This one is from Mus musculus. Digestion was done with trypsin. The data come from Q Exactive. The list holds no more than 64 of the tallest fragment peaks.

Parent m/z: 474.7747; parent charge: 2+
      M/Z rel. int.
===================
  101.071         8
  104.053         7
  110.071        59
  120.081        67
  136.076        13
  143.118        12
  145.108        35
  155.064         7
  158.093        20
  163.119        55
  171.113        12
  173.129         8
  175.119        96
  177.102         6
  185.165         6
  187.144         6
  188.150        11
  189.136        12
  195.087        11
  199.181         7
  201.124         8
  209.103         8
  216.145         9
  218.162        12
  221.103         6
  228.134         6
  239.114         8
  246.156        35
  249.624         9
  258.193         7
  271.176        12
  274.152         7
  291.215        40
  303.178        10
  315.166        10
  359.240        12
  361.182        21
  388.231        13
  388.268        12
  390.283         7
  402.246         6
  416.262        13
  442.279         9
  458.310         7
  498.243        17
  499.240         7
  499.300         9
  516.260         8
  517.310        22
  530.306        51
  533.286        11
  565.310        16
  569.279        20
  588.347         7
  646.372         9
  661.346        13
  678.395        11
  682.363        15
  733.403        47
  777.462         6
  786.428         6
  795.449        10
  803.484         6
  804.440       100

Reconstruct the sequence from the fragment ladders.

The precursor is at m/z 474.7747, its charge is 2+, and its neutral mass is 947.535 Da.

y ladder as read from the C-terminus, with water plus a proton (19.018) as the base:
y1 175.119: +156.101 = R
y 533.286: +358.167 = an unread stretch
y 646.372: +113.086 = L/I
y 733.403: +87.031 = S
Difference between MH+ and the last y ion: 215.14 = A with the terminal +144.10

The b-ion series, read from the N-terminus, with a start of 1.007 (one proton):
b1 216.145: +215.138 = A with the terminal +144.10
b2 303.178: +87.033 = S
b3 416.262: +113.084 = L/I
b4 530.306: +114.044 = N
b5 661.346: +131.040 = M
(MH+ - H2O) less the final b ion: 269.19 = maybe L/I + R; order not shown

b 661.346 plus y 175.119 differs from the neutral mass plus two protons by 113.08 = L/I

[iTRAQ4plex]-ASINMLR is the matched peptide, and its calculated mass is 947.534 Da. The masses do not tell L from I, so that choice is not read from the ladders.

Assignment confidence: 99%
Matched peaks: 175.119 y1, 533.286 y4, 646.372 y5, 733.403 y6, 216.145 b1, 303.178 b2, 416.262 b3, 530.306 b4, 661.346 b5, 158.093 y1-NH3, 271.176 y2-NH3, 516.260 y4-NH3, 188.150 a1, 388.268 a3, 315.166 internal SIN, 104.053 imm(M), 145.108 whole tag